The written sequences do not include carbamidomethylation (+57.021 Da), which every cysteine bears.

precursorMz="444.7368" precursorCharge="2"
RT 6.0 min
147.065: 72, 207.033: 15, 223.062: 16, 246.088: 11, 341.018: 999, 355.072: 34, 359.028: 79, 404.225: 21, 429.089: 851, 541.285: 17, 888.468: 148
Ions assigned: 404.225 = y4, 541.285 = y5 +H, 888.468 = prec
Best hit: YALHGTAR
Confidence: good, 90%
Modified residues: none | Elemental formula: C39H61N13O11 | Precursor error: -2.6 ppm | Share of listed intensity explained: 8% | Bonds covered: 2 of 7 | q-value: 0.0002 | Residues whose order the peaks leave open: Y1-L3, G5-R8

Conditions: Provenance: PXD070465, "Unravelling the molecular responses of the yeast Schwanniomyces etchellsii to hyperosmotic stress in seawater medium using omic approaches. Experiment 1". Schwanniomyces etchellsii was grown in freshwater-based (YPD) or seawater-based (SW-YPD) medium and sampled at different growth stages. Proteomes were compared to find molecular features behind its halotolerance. Protein cleavage by trypsin. Mass spectrometer: TripleTOF 6600+.